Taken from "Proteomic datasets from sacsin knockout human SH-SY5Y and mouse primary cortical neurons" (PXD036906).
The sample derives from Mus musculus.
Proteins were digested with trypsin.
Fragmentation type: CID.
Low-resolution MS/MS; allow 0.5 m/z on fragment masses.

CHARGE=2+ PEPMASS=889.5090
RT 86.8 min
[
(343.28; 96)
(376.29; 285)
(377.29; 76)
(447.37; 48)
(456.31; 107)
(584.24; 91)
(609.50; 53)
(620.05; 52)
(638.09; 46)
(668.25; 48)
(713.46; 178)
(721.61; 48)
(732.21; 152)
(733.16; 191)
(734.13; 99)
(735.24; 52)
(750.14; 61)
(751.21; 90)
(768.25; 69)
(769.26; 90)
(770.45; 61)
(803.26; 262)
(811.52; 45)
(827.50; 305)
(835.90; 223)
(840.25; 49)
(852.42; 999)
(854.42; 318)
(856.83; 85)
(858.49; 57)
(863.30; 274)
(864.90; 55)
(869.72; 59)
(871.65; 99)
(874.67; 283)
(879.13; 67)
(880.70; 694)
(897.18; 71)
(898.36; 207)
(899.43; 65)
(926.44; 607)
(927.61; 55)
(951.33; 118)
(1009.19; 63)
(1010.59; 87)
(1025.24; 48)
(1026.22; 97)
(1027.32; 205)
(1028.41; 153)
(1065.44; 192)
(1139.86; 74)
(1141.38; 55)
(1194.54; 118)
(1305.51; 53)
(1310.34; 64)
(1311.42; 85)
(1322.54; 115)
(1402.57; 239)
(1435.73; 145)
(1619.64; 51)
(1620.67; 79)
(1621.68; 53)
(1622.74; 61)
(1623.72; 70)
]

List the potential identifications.
  [TMT6plex]-LLQENVPSYEK[TMT6plex] 99%

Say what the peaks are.
343.28: b1, 376.29: y1, 377.29: y1 isotope, 456.31: b2, 584.24: b3, 668.25: y3, 713.46: b4, 827.50: b5, 852.42: y5, 880.70: parent-H2O^2+, 926.44: b6, 927.61: b6 isotope, 951.33: y6, 1065.44: y7, 1194.54: y8, 1305.51: y9-NH3, 1322.54: y9, 1402.57: b10, 1435.73: y10

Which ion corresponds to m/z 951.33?
The peak at m/z 951.33 is the ion y6, which here means the last 6 residues (VPSYEK), charge 1+.